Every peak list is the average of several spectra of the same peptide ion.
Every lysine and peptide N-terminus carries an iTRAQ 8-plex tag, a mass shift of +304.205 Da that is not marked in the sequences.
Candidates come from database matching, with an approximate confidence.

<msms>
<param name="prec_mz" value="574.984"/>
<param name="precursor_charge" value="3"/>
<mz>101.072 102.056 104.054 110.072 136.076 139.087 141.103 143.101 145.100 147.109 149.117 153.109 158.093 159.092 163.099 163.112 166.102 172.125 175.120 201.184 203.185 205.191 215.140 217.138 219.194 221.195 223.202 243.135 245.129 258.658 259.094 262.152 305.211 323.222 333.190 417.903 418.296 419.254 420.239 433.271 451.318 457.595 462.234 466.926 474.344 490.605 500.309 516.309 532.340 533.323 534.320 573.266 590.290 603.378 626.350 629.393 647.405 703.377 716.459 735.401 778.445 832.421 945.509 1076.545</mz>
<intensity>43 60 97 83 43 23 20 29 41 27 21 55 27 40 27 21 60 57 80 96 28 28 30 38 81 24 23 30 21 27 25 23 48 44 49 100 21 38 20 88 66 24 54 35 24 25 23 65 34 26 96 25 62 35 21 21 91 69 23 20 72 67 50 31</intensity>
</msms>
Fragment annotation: {"101.072": "imm(Q)", "102.056": "imm(E)", "104.054": "imm(M)", "158.093": "y1-NH3", "175.120": "y1", "245.129": "y2-NH3", "262.152": "y2", "305.211": "intact tag", "333.190": "y3", "433.271": "b1", "462.234": "y4", "516.309": "b2-H2O", "534.320": "b2", "573.266": "y5-NH3", "590.290": "y5", "629.393": "b3-H2O", "647.405": "b3", "703.377": "y6", "778.445": "b4", "832.421": "y7", "945.509": "y8", "1076.545": "y9"}
Ranked matches:
- QTLMLELQEASR	near certain, 99%
Molecular formula: C66[13C]7H127N20[15N]O24S
Explained intensity: 44%
Order not fixed by the main ion series: none

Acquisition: Sampled organism(s): Escherichia coli. Peptide fragmentation: HCD.